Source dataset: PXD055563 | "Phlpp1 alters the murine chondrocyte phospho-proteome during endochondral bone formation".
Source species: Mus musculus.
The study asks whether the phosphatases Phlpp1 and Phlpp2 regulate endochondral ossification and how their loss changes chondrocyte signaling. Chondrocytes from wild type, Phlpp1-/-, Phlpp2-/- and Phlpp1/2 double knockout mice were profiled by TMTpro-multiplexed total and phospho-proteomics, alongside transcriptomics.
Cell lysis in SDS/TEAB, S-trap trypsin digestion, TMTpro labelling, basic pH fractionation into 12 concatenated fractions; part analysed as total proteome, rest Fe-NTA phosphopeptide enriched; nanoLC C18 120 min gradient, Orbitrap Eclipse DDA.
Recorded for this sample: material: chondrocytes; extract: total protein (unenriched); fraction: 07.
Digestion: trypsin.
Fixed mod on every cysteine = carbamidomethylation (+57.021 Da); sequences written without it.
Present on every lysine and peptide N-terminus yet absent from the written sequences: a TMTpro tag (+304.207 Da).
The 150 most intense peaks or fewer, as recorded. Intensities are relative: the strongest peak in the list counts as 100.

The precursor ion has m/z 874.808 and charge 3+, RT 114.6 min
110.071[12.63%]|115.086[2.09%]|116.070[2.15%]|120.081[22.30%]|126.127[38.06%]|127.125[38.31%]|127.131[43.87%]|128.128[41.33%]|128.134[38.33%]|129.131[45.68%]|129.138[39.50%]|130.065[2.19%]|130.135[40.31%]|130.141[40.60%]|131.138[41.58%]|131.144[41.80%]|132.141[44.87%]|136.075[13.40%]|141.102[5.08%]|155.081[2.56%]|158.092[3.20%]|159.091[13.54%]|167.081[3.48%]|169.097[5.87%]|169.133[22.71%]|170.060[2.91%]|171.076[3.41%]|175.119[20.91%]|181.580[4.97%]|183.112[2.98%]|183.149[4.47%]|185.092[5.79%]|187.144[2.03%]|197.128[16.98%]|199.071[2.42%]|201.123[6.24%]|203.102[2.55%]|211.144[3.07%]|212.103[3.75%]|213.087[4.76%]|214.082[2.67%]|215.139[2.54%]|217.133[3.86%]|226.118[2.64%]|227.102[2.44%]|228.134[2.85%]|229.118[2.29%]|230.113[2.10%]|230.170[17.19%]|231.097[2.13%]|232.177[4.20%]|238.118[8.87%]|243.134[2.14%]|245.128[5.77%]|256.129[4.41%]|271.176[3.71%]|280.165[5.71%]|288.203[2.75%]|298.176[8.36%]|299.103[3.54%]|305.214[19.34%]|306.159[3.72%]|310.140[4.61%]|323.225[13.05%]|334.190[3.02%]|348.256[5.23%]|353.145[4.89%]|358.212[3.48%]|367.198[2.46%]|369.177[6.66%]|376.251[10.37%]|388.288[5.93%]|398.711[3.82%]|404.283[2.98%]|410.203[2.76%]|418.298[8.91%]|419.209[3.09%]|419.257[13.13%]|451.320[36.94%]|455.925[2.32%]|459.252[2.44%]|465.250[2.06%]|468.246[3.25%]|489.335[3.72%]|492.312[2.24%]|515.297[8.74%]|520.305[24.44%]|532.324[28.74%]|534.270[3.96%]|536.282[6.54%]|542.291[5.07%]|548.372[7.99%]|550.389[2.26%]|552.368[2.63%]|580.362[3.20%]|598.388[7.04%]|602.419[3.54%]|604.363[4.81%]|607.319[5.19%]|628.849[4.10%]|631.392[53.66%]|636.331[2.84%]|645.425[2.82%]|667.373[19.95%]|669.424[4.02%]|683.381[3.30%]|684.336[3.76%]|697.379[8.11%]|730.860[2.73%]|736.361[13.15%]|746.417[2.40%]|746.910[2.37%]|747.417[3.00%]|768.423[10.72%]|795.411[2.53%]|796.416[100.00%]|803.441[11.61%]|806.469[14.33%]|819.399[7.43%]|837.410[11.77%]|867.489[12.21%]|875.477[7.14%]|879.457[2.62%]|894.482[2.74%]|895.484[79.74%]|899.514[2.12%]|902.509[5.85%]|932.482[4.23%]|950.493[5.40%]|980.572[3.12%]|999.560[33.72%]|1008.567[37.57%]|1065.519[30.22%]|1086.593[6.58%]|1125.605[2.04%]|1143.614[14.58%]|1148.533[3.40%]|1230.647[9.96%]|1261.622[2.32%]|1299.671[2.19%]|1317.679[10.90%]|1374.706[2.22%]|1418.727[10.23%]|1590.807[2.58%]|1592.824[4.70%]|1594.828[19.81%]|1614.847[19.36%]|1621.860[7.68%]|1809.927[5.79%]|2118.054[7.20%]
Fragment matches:
  175.119 y1 +R
  288.203 y2 +I
  532.324 y4 +PF
  631.392 y5 +V
  746.417 y6 +D
  803.441 y7 +G
  902.509 y8 +V
  999.560 y9 +P
  1086.593 y10 +S
  1143.614 y11 +G
  1230.647 y12 +S
  1317.679 y13 +S
  1418.727 y14 +T
  1614.847 y16 +PV
  419.257 b1 +N
  520.305 b2 +T
  667.373 b3 +F
  796.416 b4 +E
  895.484 b5 +V
  1008.567 b6 +I
  158.092 y1-17
  271.176 y2-17
  515.297 y4-17
  1125.605 y11-18
  607.319 y12-17^2
  1299.671 y13-18
  492.312 a2
  768.423 a4
  867.489 a5
  980.572 a6
  167.081 SP-18 internal
  169.133 PV-28 internal
  183.112 VT-18 internal
  183.149 IP-28 internal
  185.092 SP internal
  197.128 PV internal
  201.123 VT internal
  211.144 IP internal
  217.133 PF-28 internal
  229.118 EV internal
  245.128 PF internal
  280.165 PVT-18 internal
  298.176 PVT internal
  358.212 PFI internal
  369.177 PVGD internal
  468.246 PVGDV internal
  120.081 imm(F)
  305.214 cleaved tag
  126.127 tag reporter
  127.125 tag reporter
  127.131 tag reporter
  128.128 tag reporter
  128.134 tag reporter
  129.131 tag reporter
  129.138 tag reporter
  130.135 tag reporter
  130.141 tag reporter
  131.138 tag reporter
  131.144 tag reporter
  132.141 tag reporter
Leading candidate: NTFEVIPVTSSGSPVGDVPFIR (very strong)
Formula: C113[13C]7H189N27[15N]2O36
Calculated mass: 2621.4026 Da
Matched intensity: 70%
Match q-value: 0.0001
Protein: Disco-interacting protein 2 homolog B (Dip2b, Q3UH60)
Observed mass: 2621.402 Da
Order not shown by the fragments: P7-V8, P19-F20